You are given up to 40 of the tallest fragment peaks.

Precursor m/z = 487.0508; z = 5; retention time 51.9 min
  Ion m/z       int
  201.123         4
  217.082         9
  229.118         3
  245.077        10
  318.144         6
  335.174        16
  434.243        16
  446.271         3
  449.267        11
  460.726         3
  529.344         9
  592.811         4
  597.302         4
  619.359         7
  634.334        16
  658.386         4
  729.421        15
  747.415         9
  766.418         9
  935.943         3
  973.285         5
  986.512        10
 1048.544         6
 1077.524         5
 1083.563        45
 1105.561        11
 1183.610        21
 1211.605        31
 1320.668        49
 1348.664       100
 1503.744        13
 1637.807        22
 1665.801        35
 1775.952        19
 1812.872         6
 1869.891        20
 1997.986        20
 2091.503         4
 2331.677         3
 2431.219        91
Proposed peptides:
1. HHRINFDKYHPGYFGKVGMK [secure]
Elemental formula: C113H163N33O26S | Precursor mass error: +0.3 ppm | Matched intensity: 75% | Backbone bonds with an ion: 10 of 19 | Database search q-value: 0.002 | From protein: Large ribosomal subunit protein uL15 (RPL27A, P46776) | Species: Homo sapiens
Identified fragments: 318.14 [y3-NH3], 335.17 [y3], 434.24 [y4], 460.73 [b7^2+], 597.30 [b9-H2O^2+], 619.36 [y6], 935.94 [y16-NH3^2+], 986.51 [y9], 1048.54 [b8], 1083.56 [y10], 1183.61 [a9], 1211.61 [b9], 1320.67 [a10], 1348.66 [b10], 1637.81 [a13], 1665.80 [b13], 1812.87 [b14], 1869.89 [b15], 1997.99 [b16], 2431.22 [p]

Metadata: Taxonomy: Homo sapiens. The study sought tumor-specific antigens for an anti-leukemia vaccine by deep profiling of MHC class I-presented peptides from primary acute myeloid leukemia samples of 19 patients. Immunopeptidomes were searched against personalized canonical proteomes derived from each patient's RNA sequencing. One patient sample was expanded as a xenograft tumor in immunodeficient mice. Experimental condition: material: leukemic blasts; clinical group: acute myeloid leukemia; extract: MHC class I peptides. Measurement was carried out with no protease digestion. Acquisition instrument: Q Exactive HF.